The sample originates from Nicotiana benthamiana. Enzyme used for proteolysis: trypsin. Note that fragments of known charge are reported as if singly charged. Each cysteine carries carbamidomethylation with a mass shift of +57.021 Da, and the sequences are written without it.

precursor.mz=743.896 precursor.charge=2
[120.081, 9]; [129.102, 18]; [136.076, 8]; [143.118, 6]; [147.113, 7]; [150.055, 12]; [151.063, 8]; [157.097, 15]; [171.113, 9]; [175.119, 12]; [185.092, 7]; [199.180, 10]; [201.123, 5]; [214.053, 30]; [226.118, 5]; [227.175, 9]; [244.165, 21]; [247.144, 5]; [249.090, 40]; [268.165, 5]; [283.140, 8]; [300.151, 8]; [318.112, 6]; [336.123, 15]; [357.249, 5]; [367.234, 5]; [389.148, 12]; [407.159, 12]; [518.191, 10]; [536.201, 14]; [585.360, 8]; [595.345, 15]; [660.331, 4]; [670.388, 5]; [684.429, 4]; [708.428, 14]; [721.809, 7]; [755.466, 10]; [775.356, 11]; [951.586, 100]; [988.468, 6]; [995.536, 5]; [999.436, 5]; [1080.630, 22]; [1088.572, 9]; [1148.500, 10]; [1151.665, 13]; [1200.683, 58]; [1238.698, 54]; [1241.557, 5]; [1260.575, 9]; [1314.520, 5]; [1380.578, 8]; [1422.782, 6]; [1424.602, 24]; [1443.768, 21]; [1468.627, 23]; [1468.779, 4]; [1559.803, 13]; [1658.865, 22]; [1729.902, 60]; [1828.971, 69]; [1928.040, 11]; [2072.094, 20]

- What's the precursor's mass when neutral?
  The calculation (m/z − 1.00728) × 2 returns 1485.777 Da.

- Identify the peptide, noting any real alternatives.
  TM(ox)SAEPVAVVELPK - very strong, 99%

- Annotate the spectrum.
  951.586,y9
1238.698,y12
249.090,b2
1080.630,y10
244.165,y2
129.102,y1-H2O
595.345,int PVAVVE
336.123,b3
536.201,b5
1151.665,y11
389.148,b4-H2O
407.159,b4
518.191,b5-H2O
755.466,y7
585.360,y5
185.092,b2-CH4SO
147.113,y1
318.112,b3-H2O
357.249,y3
367.234,int PVAV
268.165,int PVA
684.429,y6